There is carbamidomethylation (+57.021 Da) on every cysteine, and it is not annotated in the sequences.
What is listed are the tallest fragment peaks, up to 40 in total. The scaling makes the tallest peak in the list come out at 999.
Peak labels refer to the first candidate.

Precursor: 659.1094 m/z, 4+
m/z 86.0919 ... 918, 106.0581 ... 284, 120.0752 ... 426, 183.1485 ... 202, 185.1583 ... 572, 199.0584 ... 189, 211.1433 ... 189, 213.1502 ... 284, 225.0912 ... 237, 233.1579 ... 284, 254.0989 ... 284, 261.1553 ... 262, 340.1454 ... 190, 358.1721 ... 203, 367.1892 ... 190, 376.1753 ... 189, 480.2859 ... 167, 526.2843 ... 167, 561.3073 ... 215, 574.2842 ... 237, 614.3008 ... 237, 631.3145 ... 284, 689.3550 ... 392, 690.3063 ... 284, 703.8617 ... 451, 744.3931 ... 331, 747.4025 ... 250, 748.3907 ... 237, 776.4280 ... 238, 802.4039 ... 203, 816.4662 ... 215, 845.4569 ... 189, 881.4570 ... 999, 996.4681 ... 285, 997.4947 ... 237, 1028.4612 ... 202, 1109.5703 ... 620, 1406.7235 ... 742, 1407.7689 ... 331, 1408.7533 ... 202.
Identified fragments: y5 = 631.31 | y6 = 744.39 | y7 = 881.46 | y8 = 996.47 | y9 = 1109.57 | y12 = 1406.72 | y12^2+ = 703.86 | y13^2+ = 747.40 | y5-NH3 = 614.30 | internal PSILD = 526.28
Best match: IVFLDTQPILSPSILDHLINNDR
Certainty: 0.90
PTMs: none
Elemental formula: C119H193N31O36
Intensity explained: 35%
Protein: Nonsense-mediated mRNA decay factor SMG9 (SMG9, Q9H0W8)
Protein positions: 265-287

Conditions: Species: Homo sapiens. Recorded for this sample: strain: 201B7 induced pluripotent stem cell line (passage 32); material: cell lysate tryptic digest. Proteins were cut into peptides with trypsin. Instrument used: TripleTOF 5600.